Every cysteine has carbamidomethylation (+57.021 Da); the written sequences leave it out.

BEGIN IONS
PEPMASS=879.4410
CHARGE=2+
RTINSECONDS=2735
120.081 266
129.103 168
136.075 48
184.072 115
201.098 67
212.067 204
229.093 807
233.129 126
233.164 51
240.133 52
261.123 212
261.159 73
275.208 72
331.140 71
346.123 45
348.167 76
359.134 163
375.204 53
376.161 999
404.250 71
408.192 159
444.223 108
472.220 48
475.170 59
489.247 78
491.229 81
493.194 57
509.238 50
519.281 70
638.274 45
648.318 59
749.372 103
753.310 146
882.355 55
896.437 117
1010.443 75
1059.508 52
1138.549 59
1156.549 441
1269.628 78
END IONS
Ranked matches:
1. NNFLLPYFTEDEKK - 0.99
Modified residues: none; Intensity explained: 89%; Measured neutral mass: 1756.867 Da
Peak assignments: 275.208 [y2 +KK] | 404.250 [y3 +E] | 519.281 [y4 +D] | 648.318 [y5 +E] | 749.372 [y6 +T] | 896.437 [y7 +F] | 1059.508 [y8 +Y] | 1156.549 [y9 +P] | 1269.628 [y10 +L] | 229.093 [b2 +NN] | 376.161 [b3 +F] | 489.247 [b4 +L] | 129.103 [y1-H2O] | 1138.549 [y9-H2O] | 212.067 [b2-NH3] | 359.134 [b3-NH3] | 472.220 [b4-NH3] | 201.098 [a2] | 348.167 [a3] | 233.129 [int(PY-CO)] | 233.164 [int(FL-CO)] | 261.123 [int(PY)] | 261.159 [int(FL)] | 346.123 [int(TED)] | 375.204 [int(NFL)] | 408.192 [int(PYF)] | 475.170 [int(TEDE)] | 493.194 [int(FTED)] | 509.238 [int(PYFT)] | 753.310 [int(PYFTED)] | 120.081 [imm(F)] | 136.075 [imm(Y)]

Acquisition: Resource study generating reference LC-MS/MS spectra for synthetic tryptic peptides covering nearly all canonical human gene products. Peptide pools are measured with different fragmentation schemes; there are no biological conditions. Sample conditions: run type: standard. Ions fragmented via HCD. The peptides are synthetic standards.